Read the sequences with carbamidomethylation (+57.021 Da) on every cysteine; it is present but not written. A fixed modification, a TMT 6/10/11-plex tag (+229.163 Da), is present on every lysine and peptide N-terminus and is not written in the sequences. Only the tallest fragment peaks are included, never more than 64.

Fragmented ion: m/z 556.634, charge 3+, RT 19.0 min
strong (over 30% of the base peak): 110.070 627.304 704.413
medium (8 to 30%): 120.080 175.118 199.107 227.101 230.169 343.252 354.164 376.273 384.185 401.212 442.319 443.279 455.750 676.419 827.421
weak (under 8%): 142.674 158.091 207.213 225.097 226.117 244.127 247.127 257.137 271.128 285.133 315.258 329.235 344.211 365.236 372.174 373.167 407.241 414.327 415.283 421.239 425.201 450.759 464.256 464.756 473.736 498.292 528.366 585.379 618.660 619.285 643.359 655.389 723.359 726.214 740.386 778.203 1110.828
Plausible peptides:
1) LVDFHSLPEPER, almost certain
Calculated monoisotopic mass: 1666.8882 Da
Matched intensity: 72%
Bonds covered: 8 of 11
Residues the ladder does not order: D3-F4, P8-E9, P10-E11
Marked peaks: 175.118 -> y1, 401.212 -> y3, 627.304 -> y5, 740.386 -> y6, 827.421 -> y7, 343.252 -> b1, 442.319 -> b2, 704.413 -> b4, 421.239 -> b5 2+, 464.756 -> b6 2+, 158.091 -> y1-NH3, 384.185 -> y3-NH3, 723.359 -> y6-NH3, 473.736 -> y8-H2O 2+, 455.750 -> b6-H2O 2+, 315.258 -> a1, 414.327 -> a2, 676.419 -> a4, 199.107 -> internal PE-CO, 225.097 -> internal HS, 227.101 -> internal PE, 257.137 -> internal FH-CO, 285.133 -> internal FH, 110.070 -> immonium H, 120.080 -> immonium F, 230.169 -> tag ion

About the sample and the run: The peptides result from digestion with trypsin. Fragmentation type: HCD.